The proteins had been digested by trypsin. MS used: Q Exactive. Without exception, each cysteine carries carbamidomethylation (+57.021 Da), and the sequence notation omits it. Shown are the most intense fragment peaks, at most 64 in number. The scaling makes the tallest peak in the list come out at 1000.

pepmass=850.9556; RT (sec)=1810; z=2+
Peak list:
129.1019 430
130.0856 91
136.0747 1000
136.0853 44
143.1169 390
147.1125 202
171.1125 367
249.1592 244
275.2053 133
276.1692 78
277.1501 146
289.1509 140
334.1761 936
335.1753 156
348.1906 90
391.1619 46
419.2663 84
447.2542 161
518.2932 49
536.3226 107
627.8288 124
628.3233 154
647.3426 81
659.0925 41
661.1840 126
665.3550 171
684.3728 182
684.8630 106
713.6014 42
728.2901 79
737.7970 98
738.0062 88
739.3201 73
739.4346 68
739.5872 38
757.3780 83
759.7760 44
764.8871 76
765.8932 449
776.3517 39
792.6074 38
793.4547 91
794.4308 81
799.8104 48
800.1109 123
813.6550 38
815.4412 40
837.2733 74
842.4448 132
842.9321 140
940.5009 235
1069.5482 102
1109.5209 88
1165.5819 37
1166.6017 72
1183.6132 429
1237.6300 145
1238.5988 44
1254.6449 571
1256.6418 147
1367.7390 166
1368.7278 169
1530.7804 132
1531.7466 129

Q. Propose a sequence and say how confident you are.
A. AVYLANEFKENFKK (prob. 0.99)

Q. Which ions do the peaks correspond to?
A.
129.10 y1-18
130.09 y1-17
136.07 Imm-Y
143.12 a2
147.11 y1
171.11 b2
275.21 y2
276.17 internal FK
334.18 b3
348.19 internal YLA
391.16 internal NEF
419.27 a4
447.25 b4
518.29 b5
536.32 y4
627.83 y10^2
647.34 y5-18
665.36 y5
684.37 y11^2
757.38 y12-17^2
765.89 y12^2
793.45 y6
815.44 y13^2
842.44 p-17^2
1069.55 y8
1165.58 b10
1166.60 y9-17
1183.61 y9
1237.63 y10-17
1254.64 y10
1367.74 y11
1530.78 y12

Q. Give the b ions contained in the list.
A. b2, b3, b4, b5 and b10.

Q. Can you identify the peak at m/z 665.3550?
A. Ion: y5. m/z: 665.3550. Corresponds to the last 5 residues (ENFKK), charge 1+.

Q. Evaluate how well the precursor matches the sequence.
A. Expected m/z 850.9540; deviation +1.9 ppm.

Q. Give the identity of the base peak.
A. The m/z 136.0747 peak is Imm-Y, meaning the immonium ion of tyrosine.